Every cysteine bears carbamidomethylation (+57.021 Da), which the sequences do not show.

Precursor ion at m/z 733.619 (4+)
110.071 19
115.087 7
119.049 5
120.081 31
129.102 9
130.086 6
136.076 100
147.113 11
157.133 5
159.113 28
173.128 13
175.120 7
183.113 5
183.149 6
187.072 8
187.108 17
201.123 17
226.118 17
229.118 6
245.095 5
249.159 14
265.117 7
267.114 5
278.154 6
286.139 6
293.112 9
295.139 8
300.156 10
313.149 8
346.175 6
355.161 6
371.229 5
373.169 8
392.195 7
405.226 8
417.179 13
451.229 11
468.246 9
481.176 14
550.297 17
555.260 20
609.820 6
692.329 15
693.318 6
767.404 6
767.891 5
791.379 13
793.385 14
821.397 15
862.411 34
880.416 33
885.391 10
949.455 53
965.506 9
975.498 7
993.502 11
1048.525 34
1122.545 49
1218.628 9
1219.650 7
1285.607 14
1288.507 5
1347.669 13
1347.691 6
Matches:
- LAEHVGADSLEYLSVEGLVSAVHYNMK [firm, 99%]
Formula: C130H203N33O42S
Theoretical neutral mass: 2930.4484 Da
Explained intensity: 71%
Cleavages seen: 16 of 26
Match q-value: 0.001
Order not shown by the fragments: L1-H4, G6-D8, L13-V15, G17-L18, S20-A21, V22-H23
Peaks accounted for: 147.113 y1 | 278.154 y2 | 392.195 y3 | 555.260 y4 | 791.379 y6 | 949.455 y8 | 1048.525 y9 | 1218.628 y11 | 609.820 y11 2+ | 1347.669 y12 | 451.229 b4 | 226.118 b4 2+ | 550.297 b5 | 793.385 b8 | 880.416 b9 | 993.502 b10 | 1122.545 b11 | 1285.607 b12 | 129.102 y1-H2O | 130.086 y1-NH3 | 975.498 b10-H2O | 157.133 a2 | 965.506 a10 | 159.113 internal-SV-CO | 173.128 internal-SL-CO | 183.113 internal-SL-H2O | 187.072 internal-AD | 187.108 internal-SV | 201.123 internal-SL | 229.118 internal-VE | 265.117 internal-EY-CO | 286.139 internal-VEG | 293.112 internal-EY | 300.156 internal-EGL | 371.229 internal-LVSA | 373.169 internal-SVEG | 110.071 imm(H) | 136.076 imm(Y)

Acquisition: Organisms in this study: Spodoptera frugiperda and Trichoplusia ni. The sample: strain: Sf21; material: cells; extract: tryptic peptides, high pH reversed-phase prefractionated; method: MaxQuant Andromeda peak list, HCD FTMS. Proteins were proteolysed with trypsin. Fragment peaks have been charge-reduced to 1+ wherever their charge could be determined.